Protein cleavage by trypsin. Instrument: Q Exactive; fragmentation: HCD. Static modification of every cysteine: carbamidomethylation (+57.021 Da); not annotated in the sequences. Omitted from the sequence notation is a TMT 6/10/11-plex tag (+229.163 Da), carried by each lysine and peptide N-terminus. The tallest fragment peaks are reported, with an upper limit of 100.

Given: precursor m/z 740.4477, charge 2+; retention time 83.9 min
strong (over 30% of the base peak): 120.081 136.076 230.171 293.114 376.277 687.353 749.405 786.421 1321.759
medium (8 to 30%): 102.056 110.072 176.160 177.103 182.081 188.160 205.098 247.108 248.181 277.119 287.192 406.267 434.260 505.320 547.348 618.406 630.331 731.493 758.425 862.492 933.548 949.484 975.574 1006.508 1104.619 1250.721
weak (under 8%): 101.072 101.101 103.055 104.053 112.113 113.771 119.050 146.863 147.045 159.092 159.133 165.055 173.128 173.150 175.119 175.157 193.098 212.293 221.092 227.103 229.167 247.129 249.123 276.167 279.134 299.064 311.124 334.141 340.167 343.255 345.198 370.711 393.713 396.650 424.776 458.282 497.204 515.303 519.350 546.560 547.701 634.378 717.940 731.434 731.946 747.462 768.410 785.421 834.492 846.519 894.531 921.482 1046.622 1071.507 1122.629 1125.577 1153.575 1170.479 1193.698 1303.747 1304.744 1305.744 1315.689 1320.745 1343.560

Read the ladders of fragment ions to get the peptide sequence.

The precursor appears at m/z 740.4477 with charge 2+; its neutral mass is 1478.881 Da.

y ions: C-terminus first, starting mass water plus a proton (19.018):
y1 376.277: +357.259 = K(+229.16)
y2 505.320: +129.043 = E
y3 618.406: +113.086 = L/I
y4 731.493: +113.087 = L/I
y5 846.519: +115.026 = D
y6 933.548: +87.029 = S
y7 1046.622: +113.074 = L/I
y8 1193.698: +147.076 = F
Spacing between the final y ion and MH+: 286.19 = G with the terminal +229.16

Take a proton (1.007) as the start and read the b series from the N-terminus:
b1 287.192: +286.185 = G with the terminal +229.16
b2 434.260: +147.068 = F
b3 547.348: +113.088 = L/I
b4 634.378: +87.030 = S
b5 749.405: +115.027 = D
b6 862.492: +113.087 = L/I
b7 975.574: +113.082 = L/I
b8 1104.619: +129.045 = E
Step from the final b ion to the whole peptide (MH+ - H2O): 357.26 = K(+229.16)

The matched peptide reads GFLSDLLEK and has a calculated mass of 1478.875 Da. The steps do not tell L from I, so the letters chosen there are not shown by the ladders.

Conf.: 99%
Fragment matches: 376.277 y1 +K, 505.320 y2 +E, 618.406 y3 +L, 731.493 y4 +L, 846.519 y5 +D, 933.548 y6 +S, 1046.622 y7 +L, 1193.698 y8 +F, 287.192 b1 +G, 434.260 b2 +F, 547.348 b3 +L, 634.378 b4 +S, 749.405 b5 +D, 862.492 b6 +L, 975.574 b7 +L, 1104.619 b8 +E, 515.303 y7-NH3++, 406.267 a2, 519.350 a3, 834.492 a6, 731.434 precursor-H2O++, 102.056 imm E, 120.081 imm F, 230.171 whole tag